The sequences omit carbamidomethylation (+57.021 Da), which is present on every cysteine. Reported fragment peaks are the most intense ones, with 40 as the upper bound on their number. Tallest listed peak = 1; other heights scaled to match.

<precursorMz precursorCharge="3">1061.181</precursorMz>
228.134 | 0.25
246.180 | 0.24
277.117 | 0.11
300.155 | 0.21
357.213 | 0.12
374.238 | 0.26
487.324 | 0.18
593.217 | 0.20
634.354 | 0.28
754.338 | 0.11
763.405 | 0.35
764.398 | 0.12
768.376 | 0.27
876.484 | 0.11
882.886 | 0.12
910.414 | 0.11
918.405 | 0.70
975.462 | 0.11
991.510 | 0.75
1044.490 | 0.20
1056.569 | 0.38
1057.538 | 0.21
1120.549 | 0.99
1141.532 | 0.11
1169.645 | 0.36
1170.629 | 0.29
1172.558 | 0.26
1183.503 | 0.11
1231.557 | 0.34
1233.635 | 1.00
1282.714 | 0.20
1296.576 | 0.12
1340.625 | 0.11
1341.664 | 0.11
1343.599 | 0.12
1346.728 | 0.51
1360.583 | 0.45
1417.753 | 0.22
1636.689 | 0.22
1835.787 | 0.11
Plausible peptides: {"FDDTNPAKENVEFEQAILEDLEM(+15.99)LQVK": "confident"}
Mods: oxidation on M23
Formula: C139H217N33O50S
Calculated mass: 3180.5173 Da
Share of listed intensity explained: 72%
Backbone bonds with an ion: 16 of 26
Protein match: Bifunctional glutamate/proline--tRNA ligase (A0A7M7QFY7)
Position in protein: 253-279
Stretches of unproven order: F1-N5, P6-V11, V26-K27
Assignments: 228.134 int. QV, 246.180 y2, 277.117 int. EF, 357.213 y3-NH3, 374.238 y3, 487.324 y4, 593.217 b5, 634.354 y5, 754.338 b13++, 763.405 y6, 764.398 y13-H2O++, 876.484 y7, 882.886 b15++, 918.405 b16++, 991.510 y8, 1120.549 y9, 1231.557 b11, 1233.635 y10, 1282.714 y11-CH4SO, 1346.728 y11, 1360.583 b12, 1417.753 y12, 1636.689 b14, 1835.787 b16

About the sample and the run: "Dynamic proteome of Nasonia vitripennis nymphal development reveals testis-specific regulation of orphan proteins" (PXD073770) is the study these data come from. The biological source of the sample is Nasonia vitripennis. The proteins had been digested by trypsin. These spectra were measured on Q Exactive HF.